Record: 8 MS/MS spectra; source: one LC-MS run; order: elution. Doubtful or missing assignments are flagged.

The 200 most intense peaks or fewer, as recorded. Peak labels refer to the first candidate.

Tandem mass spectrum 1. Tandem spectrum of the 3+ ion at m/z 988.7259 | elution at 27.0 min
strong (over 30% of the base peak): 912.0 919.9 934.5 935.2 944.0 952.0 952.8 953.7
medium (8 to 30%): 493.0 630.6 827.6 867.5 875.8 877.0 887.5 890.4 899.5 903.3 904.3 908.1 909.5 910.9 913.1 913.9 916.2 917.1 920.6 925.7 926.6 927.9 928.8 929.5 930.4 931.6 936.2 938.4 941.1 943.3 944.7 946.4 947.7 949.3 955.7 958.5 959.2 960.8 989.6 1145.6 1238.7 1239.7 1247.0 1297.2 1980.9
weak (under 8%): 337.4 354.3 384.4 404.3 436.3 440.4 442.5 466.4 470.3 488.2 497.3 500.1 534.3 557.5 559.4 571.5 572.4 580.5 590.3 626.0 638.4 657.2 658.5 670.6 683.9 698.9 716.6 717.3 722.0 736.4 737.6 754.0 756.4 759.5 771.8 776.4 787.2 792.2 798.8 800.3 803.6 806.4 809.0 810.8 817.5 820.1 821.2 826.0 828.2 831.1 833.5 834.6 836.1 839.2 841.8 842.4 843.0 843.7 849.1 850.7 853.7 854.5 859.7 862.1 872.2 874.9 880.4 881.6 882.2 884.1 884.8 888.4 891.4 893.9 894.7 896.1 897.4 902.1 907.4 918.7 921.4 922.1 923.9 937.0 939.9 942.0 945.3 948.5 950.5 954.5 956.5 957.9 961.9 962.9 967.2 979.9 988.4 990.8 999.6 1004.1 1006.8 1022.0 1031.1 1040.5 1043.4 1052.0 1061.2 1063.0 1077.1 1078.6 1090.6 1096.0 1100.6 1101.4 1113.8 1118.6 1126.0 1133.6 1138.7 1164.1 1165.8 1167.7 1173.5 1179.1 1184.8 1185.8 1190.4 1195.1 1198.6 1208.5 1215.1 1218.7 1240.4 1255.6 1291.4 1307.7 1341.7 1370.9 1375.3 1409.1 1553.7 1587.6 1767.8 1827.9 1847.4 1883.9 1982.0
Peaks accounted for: 935.2 -> y18++, 493.0 -> y10++, 949.3 -> b8-H2O, 941.1 -> y26+++, 926.6 -> b16++ or y18-NH3++, 887.5 -> y9, 1980.9 -> y19-NH3 or b17, 827.6 -> y16++, 1247.0 -> y24-H3PO4++, 841.8 -> b15-H3PO4++, 559.4 -> y6, 488.2 -> y5, 759.5 -> y8, 967.2 -> b8, 888.4 -> y9 isotope
Candidate: (+42.01)-TTES(+79.97)GS(+79.97)DSESKPDQEAEPQEAAGAQGR
Posterior probability: 45%
Other candidates: (+42.01)-TTESGS(+79.97)DS(+79.97)ESKPDQEAEPQEAAGAQGR (prob. 10%); (+42.01)-T(+79.97)TES(+79.97)GSDSESKPDQEAEPQEAAGAQGR (prob. 5%); (+42.01)-T(+79.97)TESGS(+79.97)DSESKPDQEAEPQEAAGAQGR (prob. 5%); something unlisted (prob. 35%)
The doubt is over which residue is modified.

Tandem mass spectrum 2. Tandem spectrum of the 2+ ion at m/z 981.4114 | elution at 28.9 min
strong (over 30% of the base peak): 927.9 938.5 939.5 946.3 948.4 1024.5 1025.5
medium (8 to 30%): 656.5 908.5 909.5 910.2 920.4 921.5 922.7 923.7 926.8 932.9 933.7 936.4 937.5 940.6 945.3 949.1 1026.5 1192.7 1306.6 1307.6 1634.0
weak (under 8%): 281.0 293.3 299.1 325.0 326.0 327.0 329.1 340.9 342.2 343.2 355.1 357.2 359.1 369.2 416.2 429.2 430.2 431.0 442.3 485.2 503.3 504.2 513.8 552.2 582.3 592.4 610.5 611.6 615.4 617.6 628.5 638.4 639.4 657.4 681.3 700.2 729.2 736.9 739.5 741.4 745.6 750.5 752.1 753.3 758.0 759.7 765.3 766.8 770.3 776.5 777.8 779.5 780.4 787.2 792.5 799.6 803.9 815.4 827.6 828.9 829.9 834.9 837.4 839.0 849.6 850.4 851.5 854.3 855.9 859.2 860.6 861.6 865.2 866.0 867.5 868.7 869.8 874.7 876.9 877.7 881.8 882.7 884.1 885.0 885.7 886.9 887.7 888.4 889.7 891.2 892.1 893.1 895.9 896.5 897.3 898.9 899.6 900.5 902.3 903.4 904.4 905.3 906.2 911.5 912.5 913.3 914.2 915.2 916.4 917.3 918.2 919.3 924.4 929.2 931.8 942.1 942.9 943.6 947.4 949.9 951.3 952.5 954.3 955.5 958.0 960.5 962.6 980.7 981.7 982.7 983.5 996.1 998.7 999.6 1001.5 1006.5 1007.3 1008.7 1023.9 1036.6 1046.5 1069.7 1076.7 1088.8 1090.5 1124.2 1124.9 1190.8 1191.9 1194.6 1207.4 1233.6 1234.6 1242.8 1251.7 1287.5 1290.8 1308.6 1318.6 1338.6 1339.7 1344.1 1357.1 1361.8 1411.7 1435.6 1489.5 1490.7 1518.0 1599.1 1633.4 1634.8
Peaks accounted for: 938.5 -> b10, 1024.5 -> y9, 1025.5 -> y9 isotope, 939.5 -> b10 isotope, 921.5 -> b10-NH3, 1306.6 -> y12, 920.4 -> b10-H2O, 656.5 -> b7, 932.9 -> p-H3PO4++, 1192.7 -> y11, 1307.6 -> y12 isotope, 1361.8 -> b14, 753.3 -> b8-NH3, 638.4 -> b7-H2O, 1006.5 -> y9-H2O, 657.4 -> b7 isotope, 503.3 -> y5-H3PO4, 1007.3 -> y9-H2O isotope
Candidate: AGEAPTENPAPPTQQS(+79.97)SAE
Posterior probability: 55%
Other candidates: AGEAPTENPAPPTQQSS(+79.97)AE (prob. 35%)
The doubt is over which residue is modified.

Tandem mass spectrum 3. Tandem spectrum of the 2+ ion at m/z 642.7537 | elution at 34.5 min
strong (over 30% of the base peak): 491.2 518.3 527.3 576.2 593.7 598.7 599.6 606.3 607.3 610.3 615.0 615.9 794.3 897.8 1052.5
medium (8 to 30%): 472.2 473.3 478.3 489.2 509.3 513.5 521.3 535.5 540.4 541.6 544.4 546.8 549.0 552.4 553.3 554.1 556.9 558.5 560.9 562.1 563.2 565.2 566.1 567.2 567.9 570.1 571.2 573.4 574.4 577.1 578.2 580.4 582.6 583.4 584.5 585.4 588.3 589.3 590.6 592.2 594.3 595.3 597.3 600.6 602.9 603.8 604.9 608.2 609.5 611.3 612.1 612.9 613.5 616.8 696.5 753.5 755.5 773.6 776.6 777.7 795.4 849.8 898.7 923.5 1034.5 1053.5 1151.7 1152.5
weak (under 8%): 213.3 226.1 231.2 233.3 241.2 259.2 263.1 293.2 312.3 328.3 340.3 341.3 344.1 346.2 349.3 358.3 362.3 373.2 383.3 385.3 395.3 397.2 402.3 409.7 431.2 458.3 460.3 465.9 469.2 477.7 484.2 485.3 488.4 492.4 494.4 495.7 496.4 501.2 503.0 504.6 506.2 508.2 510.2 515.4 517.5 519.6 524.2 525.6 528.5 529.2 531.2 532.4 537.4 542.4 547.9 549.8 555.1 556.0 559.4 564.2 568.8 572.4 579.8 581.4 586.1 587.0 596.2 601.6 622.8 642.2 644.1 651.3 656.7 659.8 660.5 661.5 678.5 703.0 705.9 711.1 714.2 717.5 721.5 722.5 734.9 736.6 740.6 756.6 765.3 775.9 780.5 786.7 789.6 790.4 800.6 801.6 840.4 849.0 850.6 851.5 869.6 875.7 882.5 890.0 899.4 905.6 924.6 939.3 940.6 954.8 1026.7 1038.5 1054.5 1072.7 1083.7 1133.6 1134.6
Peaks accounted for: 1052.5 -> b11, 794.3 -> b9, 491.2 -> y4, 593.7 -> p-H3PO4++, 923.5 -> b10, 1034.5 -> b11-H2O, 1151.7 -> b12, 580.4 -> b7, 696.5 -> b9-H3PO4, 795.4 -> b9 isotope, 1152.5 -> b12 isotope, 924.6 -> b10 isotope, 233.3 -> y2, 492.4 -> y4 isotope, 241.2 -> b4-H2O, 259.2 -> b4, 385.3 -> b6-H3PO4, 362.3 -> y3, 231.2 -> a4
Candidate: GGSGS(+79.97)GPTIEEVD
Posterior probability: 85%
Other candidates: GGSGSGPT(+79.97)IEEVD (prob. 10%)
The doubt is over which residue is modified.
Modified residues: phosphorylation on S5 | Formula: C48H78N13O26P | Monoisotopic mass: 1283.4919 Da | Intensity explained: 15%

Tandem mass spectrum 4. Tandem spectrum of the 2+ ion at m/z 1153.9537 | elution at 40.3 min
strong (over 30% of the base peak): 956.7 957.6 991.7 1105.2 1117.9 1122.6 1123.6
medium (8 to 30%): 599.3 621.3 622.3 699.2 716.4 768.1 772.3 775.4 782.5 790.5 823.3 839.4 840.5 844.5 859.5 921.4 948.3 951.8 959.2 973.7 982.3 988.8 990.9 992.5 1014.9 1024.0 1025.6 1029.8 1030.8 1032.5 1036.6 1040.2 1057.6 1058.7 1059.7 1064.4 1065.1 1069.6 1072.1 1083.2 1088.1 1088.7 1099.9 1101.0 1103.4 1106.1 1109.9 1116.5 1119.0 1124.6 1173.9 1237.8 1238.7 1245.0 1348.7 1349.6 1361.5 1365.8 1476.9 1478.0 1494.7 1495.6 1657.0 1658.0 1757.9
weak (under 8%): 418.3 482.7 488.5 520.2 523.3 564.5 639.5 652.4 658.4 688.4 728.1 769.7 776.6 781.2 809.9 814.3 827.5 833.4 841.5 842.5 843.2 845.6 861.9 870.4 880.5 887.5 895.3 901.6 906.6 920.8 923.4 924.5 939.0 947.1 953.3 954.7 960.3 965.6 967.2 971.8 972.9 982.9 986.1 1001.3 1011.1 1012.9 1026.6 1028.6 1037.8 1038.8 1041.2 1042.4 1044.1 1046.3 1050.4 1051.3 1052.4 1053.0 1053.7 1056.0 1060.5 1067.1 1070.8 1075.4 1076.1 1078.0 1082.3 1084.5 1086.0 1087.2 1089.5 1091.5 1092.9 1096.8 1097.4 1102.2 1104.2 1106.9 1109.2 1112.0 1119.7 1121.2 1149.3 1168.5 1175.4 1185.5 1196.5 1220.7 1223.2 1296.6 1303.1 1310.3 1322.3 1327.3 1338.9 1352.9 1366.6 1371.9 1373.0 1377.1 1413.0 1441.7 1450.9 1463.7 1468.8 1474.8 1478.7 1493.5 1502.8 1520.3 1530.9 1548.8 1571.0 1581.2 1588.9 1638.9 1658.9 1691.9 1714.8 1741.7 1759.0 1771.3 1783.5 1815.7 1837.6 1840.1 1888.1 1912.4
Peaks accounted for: 1122.6 -> y9, 1123.6 -> y9 isotope, 1105.2 -> p-H3PO4++, 956.7 -> y16++, 1040.2 -> y17++, 844.5 -> b8-H3PO4, 839.4 -> y7, 990.9 -> y17-H3PO4++, 621.3 -> y5, 716.4 -> b7-H3PO4, 768.1 -> y6, 1365.8 -> y11, 1757.9 -> y14, 1025.6 -> y8, 1185.5 -> b10, 520.2 -> y4, 1026.6 -> y8 isotope, 1441.7 -> b13-H3PO4, 814.3 -> b7, 1759.0 -> y14 isotope, 845.6 -> b8-H3PO4 isotope, 1366.6 -> y11 isotope
Candidate: VES(+79.97)PGTYQQDPWAM(+15.99)TDEEK
Posterior probability: 90%
Modified residues: phosphorylation on S3 and oxidation on M14 | Formula: C95H140N23O40PS | Monoisotopic mass: 2305.9086 Da | Intensity explained: 23%

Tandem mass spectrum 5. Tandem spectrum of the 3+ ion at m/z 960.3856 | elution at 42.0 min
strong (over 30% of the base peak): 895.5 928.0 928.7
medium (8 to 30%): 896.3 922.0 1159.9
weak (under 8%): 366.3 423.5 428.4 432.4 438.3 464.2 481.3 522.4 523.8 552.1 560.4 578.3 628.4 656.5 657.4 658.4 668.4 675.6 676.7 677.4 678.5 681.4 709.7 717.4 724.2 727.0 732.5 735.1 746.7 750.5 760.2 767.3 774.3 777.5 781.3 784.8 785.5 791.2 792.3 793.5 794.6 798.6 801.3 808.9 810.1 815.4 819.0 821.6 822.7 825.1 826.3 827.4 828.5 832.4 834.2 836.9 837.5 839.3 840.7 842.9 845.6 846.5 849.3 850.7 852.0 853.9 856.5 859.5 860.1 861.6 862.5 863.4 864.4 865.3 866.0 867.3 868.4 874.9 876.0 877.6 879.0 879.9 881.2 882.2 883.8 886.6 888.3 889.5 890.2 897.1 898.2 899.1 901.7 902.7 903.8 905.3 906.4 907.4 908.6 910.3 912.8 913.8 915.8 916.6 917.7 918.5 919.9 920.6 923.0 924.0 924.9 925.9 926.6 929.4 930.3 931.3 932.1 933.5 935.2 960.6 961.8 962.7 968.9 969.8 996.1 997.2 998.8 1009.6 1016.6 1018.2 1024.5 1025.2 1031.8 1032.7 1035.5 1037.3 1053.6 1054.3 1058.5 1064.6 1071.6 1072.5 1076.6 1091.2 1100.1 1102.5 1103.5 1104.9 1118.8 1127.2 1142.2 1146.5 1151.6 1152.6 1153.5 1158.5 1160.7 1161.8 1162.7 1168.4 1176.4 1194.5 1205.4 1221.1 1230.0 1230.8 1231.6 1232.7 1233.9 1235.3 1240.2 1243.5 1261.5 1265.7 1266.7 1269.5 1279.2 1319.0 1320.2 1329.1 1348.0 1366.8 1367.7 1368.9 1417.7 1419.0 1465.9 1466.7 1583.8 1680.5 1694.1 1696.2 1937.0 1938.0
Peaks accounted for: 928.0 -> p-H3PO4+++, 1159.9 -> b21++, 922.0 -> y16++, 889.5 -> b15++, 924.9 -> b16++, 907.4 -> b8-NH3, 915.8 -> b16-H2O++, 906.4 -> b8-H2O, 464.2 -> b4-H2O, 423.5 -> y7++, 825.1 -> b14++, 1102.5 -> y10, 792.3 -> b7-NH3, 845.6 -> y7, 908.6 -> b8-NH3 isotope, 1054.3 -> b20-H3PO4++, 846.5 -> y7 isotope, 793.5 -> b7-NH3 isotope, 1103.5 -> y10 isotope
Candidate: RSAS(+79.97)PDDDLGS(+79.97)SNWEAADLGNEERK
Posterior probability: 45%
Other candidates: RSAS(+79.97)PDDDLGSS(+79.97)NWEAADLGNEERK (prob. 25%); RS(+79.97)ASPDDDLGS(+79.97)SNWEAADLGNEERK (prob. 15%); RS(+79.97)ASPDDDLGSS(+79.97)NWEAADLGNEERK (prob. 10%)
The doubt is over which residue is modified.

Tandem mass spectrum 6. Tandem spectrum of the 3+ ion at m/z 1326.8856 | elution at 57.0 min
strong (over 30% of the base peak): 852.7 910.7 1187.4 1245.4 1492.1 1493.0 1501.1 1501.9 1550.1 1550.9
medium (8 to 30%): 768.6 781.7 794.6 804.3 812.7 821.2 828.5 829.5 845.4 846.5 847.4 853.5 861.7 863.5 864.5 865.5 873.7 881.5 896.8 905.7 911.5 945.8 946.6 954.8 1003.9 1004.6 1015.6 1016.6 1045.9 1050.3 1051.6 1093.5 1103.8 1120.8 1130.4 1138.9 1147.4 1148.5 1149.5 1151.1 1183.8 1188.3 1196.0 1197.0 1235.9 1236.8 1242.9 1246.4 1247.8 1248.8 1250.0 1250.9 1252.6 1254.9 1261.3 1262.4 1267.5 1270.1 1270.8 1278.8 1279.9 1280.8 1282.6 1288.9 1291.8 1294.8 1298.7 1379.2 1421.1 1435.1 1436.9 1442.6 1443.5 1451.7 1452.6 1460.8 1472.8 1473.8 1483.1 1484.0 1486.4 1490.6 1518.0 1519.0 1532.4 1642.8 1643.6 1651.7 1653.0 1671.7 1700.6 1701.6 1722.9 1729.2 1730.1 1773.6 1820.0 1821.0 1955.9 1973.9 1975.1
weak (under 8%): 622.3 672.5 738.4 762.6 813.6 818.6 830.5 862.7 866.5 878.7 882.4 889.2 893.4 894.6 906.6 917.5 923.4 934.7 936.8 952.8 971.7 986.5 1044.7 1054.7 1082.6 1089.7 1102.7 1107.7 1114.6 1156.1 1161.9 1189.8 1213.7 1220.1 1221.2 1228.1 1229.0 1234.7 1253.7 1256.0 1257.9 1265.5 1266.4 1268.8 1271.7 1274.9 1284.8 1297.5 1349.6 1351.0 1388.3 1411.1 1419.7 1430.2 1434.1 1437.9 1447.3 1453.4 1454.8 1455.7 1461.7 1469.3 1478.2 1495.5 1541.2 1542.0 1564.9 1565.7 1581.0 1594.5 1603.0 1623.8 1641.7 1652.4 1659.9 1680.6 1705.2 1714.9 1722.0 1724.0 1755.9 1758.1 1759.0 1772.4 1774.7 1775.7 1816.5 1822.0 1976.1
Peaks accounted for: 1492.1 -> y25-H2O++, 1550.1 -> y26++, 910.7 -> y15++, 1501.1 -> y25++, 1245.4 -> y21++, 1975.1 -> b19 isotope, 1103.8 -> y18++, 1490.6 -> b14, 1973.9 -> b19, 1148.5 -> y9, 881.5 -> b9, 1651.7 -> y13 or y28++, 1436.9 -> y24++, 1130.4 -> y9-H2O, 738.4 -> y6, 882.4 -> b9 isotope, 1641.7 -> b16-NH3, 1772.4 -> y31++
Candidate: SNFSSGPGFPEYGYPADTVWPAM(+15.99)EQVSS(+79.97)RPTS(+79.97)PEK
Posterior probability: 35%
Other candidates: SNFSSGPGFPEYGYPADTVWPAM(+15.99)EQVS(+79.97)SRPTS(+79.97)PEK (prob. 30%); SNFSSGPGFPEYGYPADTVWPAM(+15.99)EQVSSRPT(+79.97)S(+79.97)PEK (prob. 10%); SNFSSGPGFPEYGYPADTVWPAM(+15.99)EQVS(+79.97)S(+79.97)RPTSPEK (prob. 5%); something unlisted (prob. 20%)
The doubt is over which residue is modified.

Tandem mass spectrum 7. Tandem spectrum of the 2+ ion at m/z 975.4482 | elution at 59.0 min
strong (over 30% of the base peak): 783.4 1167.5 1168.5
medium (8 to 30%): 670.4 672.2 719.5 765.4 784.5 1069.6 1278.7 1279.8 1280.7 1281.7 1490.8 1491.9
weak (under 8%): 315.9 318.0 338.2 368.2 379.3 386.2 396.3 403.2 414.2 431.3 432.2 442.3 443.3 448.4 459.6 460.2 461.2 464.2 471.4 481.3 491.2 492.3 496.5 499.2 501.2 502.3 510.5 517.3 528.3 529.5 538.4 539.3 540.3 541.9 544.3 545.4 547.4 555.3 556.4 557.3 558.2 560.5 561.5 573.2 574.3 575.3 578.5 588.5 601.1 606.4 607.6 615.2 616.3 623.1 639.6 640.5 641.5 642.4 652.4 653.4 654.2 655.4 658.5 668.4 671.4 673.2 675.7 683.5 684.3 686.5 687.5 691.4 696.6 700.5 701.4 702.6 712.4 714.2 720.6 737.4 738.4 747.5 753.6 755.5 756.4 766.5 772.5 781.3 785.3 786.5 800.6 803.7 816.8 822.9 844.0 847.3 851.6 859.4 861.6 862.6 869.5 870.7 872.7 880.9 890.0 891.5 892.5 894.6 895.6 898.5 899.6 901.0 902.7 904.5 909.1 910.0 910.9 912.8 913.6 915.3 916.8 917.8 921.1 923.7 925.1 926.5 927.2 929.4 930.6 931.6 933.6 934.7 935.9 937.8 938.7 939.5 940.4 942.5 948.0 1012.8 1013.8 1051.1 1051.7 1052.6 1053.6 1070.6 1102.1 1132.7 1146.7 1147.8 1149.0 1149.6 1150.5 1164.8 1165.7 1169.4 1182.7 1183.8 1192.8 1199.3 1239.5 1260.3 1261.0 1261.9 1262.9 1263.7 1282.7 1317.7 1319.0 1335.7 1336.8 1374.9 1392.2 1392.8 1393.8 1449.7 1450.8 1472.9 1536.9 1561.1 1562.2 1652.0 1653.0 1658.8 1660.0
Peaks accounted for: 1167.5 -> y12, 783.4 -> b8, 1168.5 -> y12 isotope, 1280.7 -> y13, 765.4 -> b8-H2O, 1490.8 -> y15, 670.4 -> b7, 1278.7 -> b13, 784.5 -> b8 isotope, 1281.7 -> y13 isotope, 1491.9 -> y15 isotope, 1069.6 -> y12-H3PO4, 672.2 -> y7, 1279.8 -> b13 isotope, 652.4 -> b7-H2O, 766.5 -> b8-H2O isotope, 1335.7 -> b14, 1149.6 -> y12-H2O, 1165.7 -> b12, 615.2 -> y6, 671.4 -> b7 isotope, 574.3 -> y7-H3PO4, 673.2 -> y7 isotope, 755.5 -> a8, 785.3 -> y8, 1658.8 -> y17, 1660.0 -> y17 isotope, 1052.6 -> b11, 1150.5 -> y12-H2O isotope, 1336.8 -> b14 isotope, 653.4 -> b7-H2O isotope, 575.3 -> y7-H3PO4 isotope, 786.5 -> y8 isotope, 616.3 -> y6 isotope, 1053.6 -> b11 isotope
Candidate: M(+15.99)GSPAPLLPGDLLGGGSDS(+79.97)I
Posterior probability: 55%
Other candidates: M(+15.99)GSPAPLLPGDLLGGGS(+79.97)DSI (prob. 45%)
The doubt is over which residue is modified.

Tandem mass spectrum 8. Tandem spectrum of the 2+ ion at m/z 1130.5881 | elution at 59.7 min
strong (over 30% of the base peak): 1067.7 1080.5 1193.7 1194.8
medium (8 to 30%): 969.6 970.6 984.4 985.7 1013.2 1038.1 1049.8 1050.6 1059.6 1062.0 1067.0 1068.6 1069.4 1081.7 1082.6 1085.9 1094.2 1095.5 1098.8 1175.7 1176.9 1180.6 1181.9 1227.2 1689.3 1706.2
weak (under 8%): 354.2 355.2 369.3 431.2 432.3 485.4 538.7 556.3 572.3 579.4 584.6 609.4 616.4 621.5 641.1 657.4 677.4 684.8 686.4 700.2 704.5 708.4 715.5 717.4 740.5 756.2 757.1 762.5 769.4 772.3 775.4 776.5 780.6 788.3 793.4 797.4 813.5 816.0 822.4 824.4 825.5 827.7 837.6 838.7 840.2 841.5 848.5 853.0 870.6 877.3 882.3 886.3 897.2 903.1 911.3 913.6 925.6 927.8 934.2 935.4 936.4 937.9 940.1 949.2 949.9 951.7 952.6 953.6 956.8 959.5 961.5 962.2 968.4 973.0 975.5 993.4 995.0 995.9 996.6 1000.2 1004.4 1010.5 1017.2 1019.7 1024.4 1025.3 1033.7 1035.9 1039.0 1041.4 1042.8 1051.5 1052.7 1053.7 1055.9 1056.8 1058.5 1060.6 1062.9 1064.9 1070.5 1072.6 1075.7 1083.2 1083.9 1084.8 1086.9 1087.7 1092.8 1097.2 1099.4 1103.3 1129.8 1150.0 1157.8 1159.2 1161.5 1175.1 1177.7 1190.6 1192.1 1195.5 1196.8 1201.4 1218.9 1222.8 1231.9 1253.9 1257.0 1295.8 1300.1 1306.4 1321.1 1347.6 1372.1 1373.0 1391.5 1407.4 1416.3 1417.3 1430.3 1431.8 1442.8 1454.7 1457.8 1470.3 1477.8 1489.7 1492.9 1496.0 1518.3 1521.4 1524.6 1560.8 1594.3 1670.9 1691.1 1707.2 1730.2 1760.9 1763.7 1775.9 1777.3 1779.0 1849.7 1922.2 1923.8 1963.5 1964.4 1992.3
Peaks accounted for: 1193.7 -> b12, 1067.7 -> y10, 1194.8 -> b12 isotope, 1080.5 -> b11, 1175.7 -> b12-H2O, 1081.7 -> b11 isotope, 1068.6 -> y10 isotope, 1176.9 -> b12-H2O isotope, 1180.6 -> y11, 970.6 -> y9, 969.6 -> y10-H3PO4, 1689.3 -> b17, 1050.6 -> y10-NH3, 1706.2 -> y16, 913.6 -> y8, 1051.5 -> y10-NH3 isotope, 1707.2 -> y16 isotope, 572.3 -> y5
Candidate: VIGSPTPLTTLLPGDLLS(+79.97)GESL
Posterior probability: 65%
Other candidates: VIGSPTPLTTLLPGDLLSGES(+79.97)L (prob. 25%)
The doubt is over which residue is modified.

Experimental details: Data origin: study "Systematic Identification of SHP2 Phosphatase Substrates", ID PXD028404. The sample under study is from Homo sapiens. The study identifies direct substrates of the tyrosine phosphatase SHP2 (PTPN11) by combining three phosphoproteomic experiments in SHP2-knockout HEK293 cells re-expressing wild-type or substrate-trapping (C459S/D425A) SHP2 after EGF stimulation. The experiments are pull-down of the trapping mutant complex, global phosphotyrosine profiling, and an in vitro dephosphorylation assay of vanadate-released trapped substrates. DOK1 pull-downs were used for validation. Protein digestion was performed with trypsin. Acquired on LTQ Orbitrap Velos with CID. Fragment m/z values are accurate only to about 0.5.